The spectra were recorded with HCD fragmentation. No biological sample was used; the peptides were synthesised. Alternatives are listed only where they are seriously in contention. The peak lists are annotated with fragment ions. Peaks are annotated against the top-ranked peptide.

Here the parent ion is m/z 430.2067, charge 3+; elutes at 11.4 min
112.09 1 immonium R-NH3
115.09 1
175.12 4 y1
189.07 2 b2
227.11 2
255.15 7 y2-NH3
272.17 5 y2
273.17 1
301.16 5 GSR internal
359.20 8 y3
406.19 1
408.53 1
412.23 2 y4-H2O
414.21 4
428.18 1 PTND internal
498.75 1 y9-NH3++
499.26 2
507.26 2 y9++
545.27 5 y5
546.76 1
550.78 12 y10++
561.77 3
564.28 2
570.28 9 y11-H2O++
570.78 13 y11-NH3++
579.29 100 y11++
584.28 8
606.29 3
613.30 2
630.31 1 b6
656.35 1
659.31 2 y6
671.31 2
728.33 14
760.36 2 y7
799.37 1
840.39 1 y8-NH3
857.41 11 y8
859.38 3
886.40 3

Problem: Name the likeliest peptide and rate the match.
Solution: MGSRPTNDASPR
Estimated probability: 0.99

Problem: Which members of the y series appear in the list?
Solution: y1, y2, y3, y5, y6, y7, y8, y9, y10 and y11.

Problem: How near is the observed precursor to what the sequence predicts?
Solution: The deviation from the calculated m/z of 430.2069 is -0.6 ppm.